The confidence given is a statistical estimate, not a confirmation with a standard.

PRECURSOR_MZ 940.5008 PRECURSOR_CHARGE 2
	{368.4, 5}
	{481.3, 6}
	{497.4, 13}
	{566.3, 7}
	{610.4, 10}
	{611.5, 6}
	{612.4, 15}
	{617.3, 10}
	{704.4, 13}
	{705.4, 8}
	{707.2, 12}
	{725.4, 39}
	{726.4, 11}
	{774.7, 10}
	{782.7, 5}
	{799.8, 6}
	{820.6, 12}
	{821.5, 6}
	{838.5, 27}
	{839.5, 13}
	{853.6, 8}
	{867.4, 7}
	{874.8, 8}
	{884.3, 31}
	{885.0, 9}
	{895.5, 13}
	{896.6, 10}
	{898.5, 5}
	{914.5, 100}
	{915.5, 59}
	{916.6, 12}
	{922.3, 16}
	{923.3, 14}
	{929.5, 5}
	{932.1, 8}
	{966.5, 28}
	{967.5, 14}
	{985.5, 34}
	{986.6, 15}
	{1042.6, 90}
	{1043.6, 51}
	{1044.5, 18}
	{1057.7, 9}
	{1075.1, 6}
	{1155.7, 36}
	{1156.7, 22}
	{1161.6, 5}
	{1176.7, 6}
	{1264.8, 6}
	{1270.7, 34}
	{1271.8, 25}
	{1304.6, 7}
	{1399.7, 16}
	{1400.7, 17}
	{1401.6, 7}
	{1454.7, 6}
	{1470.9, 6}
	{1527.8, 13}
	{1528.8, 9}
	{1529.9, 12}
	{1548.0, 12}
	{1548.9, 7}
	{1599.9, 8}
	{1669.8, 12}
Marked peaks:
617.3	y5
704.4	y6
914.5	y8
985.5	y9
1042.6	y10
1155.7	y11
1270.7	y12
1399.7	y13
1470.9	y14
1527.8	y15
1669.8	y17
884.3	y18++
481.3	b6
610.4	b7
725.4	b8
838.5	b9
895.5	b10
966.5	b11
1176.7	b13
1548.0	b17
707.2	b8-H2O
1529.9	b17-H2O
867.4	a10
726.4	b8 isotope
839.5	b9 isotope
915.5	y8 isotope
967.5	b11 isotope
986.6	y9 isotope
1043.6	y10 isotope
1156.7	y11 isotope
1271.8	y12 isotope
1400.7	y13 isotope
1528.8	y15 isotope
1548.9	b17 isotope
Possible sequences: {"LPAAGAEDIGAPLSGNIWK": "99%"}
Mods: none | Formula: C85H134N22O26 | Monoisotopic mass: 1878.9840 Da | Precursor error: +1.6 ppm | Bond coverage: 13 of 18 | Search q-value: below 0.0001 | Observed mass: 1878.987 Da | Order not fixed by the main ion series: P12-L13, G15-I17, W18-K19

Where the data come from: Organisms in this study: Bathymodiolus thermophilus and Bathymodiolus azoricus. Experimental condition: material: gill tissue. For digestion, trypsin was used. Low-resolution MS/MS; allow 0.5 m/z on fragment masses.